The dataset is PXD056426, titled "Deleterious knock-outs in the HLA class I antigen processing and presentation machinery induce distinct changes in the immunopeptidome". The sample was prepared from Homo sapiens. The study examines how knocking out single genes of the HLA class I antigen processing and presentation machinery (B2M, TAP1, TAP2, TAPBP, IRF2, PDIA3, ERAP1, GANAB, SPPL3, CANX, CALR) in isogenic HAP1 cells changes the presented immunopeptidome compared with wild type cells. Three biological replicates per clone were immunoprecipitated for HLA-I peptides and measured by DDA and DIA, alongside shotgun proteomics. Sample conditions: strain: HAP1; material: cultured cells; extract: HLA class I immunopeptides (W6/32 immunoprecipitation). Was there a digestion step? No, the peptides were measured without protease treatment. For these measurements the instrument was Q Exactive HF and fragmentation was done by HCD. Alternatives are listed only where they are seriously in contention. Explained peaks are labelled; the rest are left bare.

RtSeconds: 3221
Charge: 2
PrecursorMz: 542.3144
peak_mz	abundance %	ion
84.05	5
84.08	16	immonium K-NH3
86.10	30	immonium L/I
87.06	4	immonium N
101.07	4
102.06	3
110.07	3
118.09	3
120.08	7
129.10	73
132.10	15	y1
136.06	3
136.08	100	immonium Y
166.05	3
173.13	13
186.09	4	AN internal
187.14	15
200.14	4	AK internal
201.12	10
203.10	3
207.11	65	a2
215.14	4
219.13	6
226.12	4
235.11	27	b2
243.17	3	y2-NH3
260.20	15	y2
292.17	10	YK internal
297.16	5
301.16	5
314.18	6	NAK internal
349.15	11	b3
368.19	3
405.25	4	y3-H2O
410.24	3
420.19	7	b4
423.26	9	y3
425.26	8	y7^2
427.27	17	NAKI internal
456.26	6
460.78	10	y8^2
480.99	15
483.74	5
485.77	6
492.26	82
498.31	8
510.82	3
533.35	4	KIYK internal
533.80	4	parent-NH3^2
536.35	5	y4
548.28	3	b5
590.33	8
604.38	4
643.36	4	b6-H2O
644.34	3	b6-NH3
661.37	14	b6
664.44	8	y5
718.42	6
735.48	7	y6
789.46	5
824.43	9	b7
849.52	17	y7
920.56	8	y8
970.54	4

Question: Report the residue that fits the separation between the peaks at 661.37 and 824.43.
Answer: The residue mass of tyrosine (Y) is 163.06, which matches the gap of 163.06.

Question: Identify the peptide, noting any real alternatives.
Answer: YANAKIYKL (99%)

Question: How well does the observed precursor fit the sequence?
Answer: The calculated m/z equals 542.3135; accordingly, the error equals +1.7 ppm.